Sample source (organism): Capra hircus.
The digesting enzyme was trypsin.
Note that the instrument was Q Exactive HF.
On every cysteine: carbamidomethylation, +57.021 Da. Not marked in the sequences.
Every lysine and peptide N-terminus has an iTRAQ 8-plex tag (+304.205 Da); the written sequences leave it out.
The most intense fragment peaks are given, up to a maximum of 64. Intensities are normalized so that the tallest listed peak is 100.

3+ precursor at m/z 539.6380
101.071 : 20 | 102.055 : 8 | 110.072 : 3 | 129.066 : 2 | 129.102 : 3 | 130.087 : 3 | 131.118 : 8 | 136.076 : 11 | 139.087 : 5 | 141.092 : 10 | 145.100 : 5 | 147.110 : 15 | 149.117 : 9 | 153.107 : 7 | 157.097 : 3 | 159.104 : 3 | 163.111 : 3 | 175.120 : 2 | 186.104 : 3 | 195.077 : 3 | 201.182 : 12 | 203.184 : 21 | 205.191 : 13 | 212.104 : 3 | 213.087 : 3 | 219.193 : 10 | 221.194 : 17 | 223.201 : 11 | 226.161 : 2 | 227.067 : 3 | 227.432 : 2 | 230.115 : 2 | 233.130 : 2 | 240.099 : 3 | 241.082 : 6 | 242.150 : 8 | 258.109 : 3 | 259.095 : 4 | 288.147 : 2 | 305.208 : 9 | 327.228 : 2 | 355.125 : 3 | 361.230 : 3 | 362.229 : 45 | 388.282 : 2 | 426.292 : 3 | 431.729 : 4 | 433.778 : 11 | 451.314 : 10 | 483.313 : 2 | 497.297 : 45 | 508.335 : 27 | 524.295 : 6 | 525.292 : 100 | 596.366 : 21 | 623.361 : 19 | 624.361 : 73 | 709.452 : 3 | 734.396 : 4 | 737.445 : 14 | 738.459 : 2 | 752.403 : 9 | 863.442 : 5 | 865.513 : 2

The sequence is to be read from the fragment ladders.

Precursor m/z = 539.6380, charge = 3+, neutral mass = 1615.892 Da.

y series (read from the C-terminus; start 19.018, water plus a proton):
y1 451.314: +432.296 = K(+304.21)
y2 508.335: +57.021 = G
y3 623.361: +115.026 = D
y4 752.403: +129.042 = E
Subtract the last y ion from the whole peptide (MH+): 864.50 = residues left unassigned

Here is the b series, read from the N-terminus and starting from a proton (1.007):
b1 362.229: +361.222 = G with the terminal +304.21
b2 525.292: +163.063 = Y
b3 624.361: +99.069 = V
b4 737.445: +113.084 = L/I

Across the two ladders, b 737.445 to the complement of y 752.403: 128.06 = Q

Matched peptide: GYVLQEDGK. Calculated mass: 1615.903 Da. The masses do not tell L from I, so that choice is not read from the ladders.

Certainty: 99%
What each peak is:
101.071	immonium Q
102.055	immonium E
136.076	immonium Y
226.161	y1++
242.150	LQ internal
305.208	cleaved tag
362.229	b1
431.729	y5-H2O++
451.314	y1
497.297	a2
508.335	y2
525.292	b2
596.366	a3
623.361	y3
624.361	b3
709.452	a4
734.396	y4-H2O
737.445	b4
752.403	y4
863.442	y5-NH3